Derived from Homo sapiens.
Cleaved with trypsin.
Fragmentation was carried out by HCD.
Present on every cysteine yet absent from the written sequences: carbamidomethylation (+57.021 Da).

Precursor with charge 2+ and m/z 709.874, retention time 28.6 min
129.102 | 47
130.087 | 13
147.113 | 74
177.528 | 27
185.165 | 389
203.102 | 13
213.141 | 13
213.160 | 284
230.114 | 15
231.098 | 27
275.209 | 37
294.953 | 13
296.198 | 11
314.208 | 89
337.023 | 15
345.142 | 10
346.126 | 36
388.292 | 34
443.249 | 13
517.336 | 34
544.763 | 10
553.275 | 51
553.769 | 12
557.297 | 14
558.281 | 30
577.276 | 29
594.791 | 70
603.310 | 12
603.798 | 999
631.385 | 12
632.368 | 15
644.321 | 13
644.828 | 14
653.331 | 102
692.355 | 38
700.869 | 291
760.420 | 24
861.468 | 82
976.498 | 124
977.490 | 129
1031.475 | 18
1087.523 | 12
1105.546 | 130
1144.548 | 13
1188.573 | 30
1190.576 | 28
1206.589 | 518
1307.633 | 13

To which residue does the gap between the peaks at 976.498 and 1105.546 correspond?
Gap: 129.048 | Match: glutamine (Q) with deamidation | Residue mass: 129.043

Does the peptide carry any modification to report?
Yes (deamidation on Q4).

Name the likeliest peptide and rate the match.
LVTQ[+0.9840]DTENELKK
ID confidence: 0.99

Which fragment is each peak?
- y1, 147.113
- y2, 275.209
- y3, 388.292
- y4, 517.336
- y5, 631.385
- y6, 760.420
- y7, 861.468
- y8, 976.498
- y9, 1105.546
- y9²⁺, 553.275
- y10, 1206.589
- y10²⁺, 603.798
- y11²⁺, 653.331
- b2, 213.160
- b3, 314.208
- b4, 443.249
- b5, 558.281
- b10, 1144.548
- y1-H2O, 129.102
- y1-NH3, 130.087
- y9-H2O, 1087.523
- y9-NH3²⁺, 544.763
- y10-H2O, 1188.573
- y10-H2O²⁺, 594.791
- y11-H2O²⁺, 644.321
- b3-H2O, 296.198
- a2, 185.165
- precursor-H2O²⁺, 700.869
- internal TQ[+0.9840]-CO, 203.102
- internal TQ[+0.9840], 231.098
- internal TEN, 345.142
- internal TQ[+0.9840]D, 346.126
- y11-H2O²⁺ iso1, 644.828

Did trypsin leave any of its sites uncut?
Yes; the enzyme missed 1, after K11.